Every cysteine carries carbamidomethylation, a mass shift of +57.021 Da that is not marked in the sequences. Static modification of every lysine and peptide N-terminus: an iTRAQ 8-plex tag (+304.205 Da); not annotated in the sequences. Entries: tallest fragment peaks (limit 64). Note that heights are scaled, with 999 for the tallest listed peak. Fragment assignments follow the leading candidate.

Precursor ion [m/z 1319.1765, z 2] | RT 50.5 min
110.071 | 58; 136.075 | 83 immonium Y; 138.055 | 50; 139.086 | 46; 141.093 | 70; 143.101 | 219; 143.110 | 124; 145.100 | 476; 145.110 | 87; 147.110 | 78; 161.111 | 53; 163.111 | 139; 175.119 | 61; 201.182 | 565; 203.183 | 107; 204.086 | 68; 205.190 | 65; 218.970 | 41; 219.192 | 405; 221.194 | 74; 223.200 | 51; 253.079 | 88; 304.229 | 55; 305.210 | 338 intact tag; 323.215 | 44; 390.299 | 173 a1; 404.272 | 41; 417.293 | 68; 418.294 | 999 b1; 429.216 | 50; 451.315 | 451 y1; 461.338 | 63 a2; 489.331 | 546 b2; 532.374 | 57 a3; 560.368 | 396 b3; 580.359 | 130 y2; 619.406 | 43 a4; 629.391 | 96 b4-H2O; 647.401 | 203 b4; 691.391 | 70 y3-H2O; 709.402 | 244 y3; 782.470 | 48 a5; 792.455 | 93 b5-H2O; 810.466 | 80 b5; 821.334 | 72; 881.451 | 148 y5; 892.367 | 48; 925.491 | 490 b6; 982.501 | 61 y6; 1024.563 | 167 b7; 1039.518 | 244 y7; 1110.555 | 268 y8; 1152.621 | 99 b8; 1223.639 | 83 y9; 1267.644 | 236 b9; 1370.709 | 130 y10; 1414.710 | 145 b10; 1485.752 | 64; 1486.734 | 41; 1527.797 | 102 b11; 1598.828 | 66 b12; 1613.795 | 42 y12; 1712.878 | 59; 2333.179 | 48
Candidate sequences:
1. IAASYDVQDFIAGTGDEEK [very high]
Formula: C102[13C]14H181N27[15N]2O40 | Calculated mass: 2636.3431 Da | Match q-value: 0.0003 | Residues whose order the peaks leave open: G15-D16

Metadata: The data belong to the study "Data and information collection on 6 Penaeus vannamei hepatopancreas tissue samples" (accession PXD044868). Sample: Penaeus vannamei. Conditions of this sample: material: hepatopancreas; treatment: white spot syndrome virus infection; time: 12 h post infection. Proteins were cut into peptides with trypsin. Source instrument: Q Exactive HF.